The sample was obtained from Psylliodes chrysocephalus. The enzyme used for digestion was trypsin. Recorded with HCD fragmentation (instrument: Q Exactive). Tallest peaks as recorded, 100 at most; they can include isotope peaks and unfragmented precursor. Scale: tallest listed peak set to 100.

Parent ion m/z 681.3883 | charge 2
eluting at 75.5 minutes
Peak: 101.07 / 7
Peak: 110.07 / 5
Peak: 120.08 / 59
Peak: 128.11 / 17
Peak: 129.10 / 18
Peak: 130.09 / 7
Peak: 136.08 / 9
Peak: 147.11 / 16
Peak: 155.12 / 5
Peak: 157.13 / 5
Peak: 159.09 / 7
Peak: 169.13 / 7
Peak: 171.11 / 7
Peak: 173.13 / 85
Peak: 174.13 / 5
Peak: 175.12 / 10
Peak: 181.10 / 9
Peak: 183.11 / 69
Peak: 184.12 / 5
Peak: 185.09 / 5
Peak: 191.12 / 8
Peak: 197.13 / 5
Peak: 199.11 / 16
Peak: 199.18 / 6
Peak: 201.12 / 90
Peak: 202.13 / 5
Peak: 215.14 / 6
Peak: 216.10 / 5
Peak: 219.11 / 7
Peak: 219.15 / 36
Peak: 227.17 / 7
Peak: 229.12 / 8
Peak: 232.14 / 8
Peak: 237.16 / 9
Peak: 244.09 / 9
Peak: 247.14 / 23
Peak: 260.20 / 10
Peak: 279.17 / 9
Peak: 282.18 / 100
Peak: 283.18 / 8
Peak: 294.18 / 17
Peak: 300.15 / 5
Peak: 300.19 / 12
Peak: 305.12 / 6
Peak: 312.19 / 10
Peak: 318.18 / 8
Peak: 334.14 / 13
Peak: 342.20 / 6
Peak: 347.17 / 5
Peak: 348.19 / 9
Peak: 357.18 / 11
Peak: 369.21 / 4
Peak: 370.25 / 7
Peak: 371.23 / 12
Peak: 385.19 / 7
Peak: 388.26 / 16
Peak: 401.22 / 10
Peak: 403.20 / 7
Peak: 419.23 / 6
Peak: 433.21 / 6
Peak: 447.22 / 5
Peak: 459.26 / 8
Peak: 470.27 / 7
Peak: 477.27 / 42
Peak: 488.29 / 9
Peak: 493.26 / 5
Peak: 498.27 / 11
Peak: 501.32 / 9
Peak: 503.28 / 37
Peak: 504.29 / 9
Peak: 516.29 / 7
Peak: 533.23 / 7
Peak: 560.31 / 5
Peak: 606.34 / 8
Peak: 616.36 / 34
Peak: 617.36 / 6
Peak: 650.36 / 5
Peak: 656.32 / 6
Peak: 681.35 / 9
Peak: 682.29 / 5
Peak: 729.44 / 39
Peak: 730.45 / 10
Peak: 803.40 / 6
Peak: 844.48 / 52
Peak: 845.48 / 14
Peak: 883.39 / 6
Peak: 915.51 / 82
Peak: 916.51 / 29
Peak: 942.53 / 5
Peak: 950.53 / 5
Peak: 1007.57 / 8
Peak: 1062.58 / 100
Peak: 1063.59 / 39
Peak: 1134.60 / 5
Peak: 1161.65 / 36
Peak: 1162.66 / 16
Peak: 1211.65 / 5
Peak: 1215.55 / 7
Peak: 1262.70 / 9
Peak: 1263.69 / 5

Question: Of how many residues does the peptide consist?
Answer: 12 residues long.

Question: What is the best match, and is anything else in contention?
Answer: VTVFADLLDQIK
Conf.: near certain

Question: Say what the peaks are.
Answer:
Imm-Q: 101.07
Imm-F: 120.08
y1-H2O: 129.10
y1-NH3: 130.09
y1: 147.11
a2: 173.13
a2 isotope: 174.13
b2-H2O: 183.11
b2-H2O isotope: 184.12
internal FA-CO: 191.12
internal LL-CO: 199.18
b2: 201.12
b2 isotope: 202.13
internal DQ-CO: 216.10
internal FA: 219.11
internal VF-CO: 219.15
internal LL: 227.17
internal DL: 229.12
internal DQ: 244.09
internal VF: 247.14
y2: 260.20
b3-H2O: 282.18
b3-H2O isotope: 283.18
internal ADL: 300.15
b3: 300.19
internal VFA: 318.18
internal FAD: 334.14
internal DLL: 342.20
internal TVF: 348.19
internal LDQ: 357.18
y3-H2O: 370.25
y3-NH3: 371.23
y3: 388.26
internal TVFA: 419.23
internal VFAD: 433.21
internal FADL: 447.22
y4: 503.28
y4 isotope: 504.29
y7: 844.48
y7 isotope: 845.48
y8: 915.51
y8 isotope: 916.51
y9: 1062.58
y9 isotope: 1063.59
y10: 1161.65
y10 isotope: 1162.66
y11: 1262.70

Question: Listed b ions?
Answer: b2 and b3.

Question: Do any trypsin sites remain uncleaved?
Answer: There are none.

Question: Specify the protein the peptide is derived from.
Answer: Uncharacterized protein (PSYICH_LOCUS438, A0A9P0CI15), residues 247 to 258.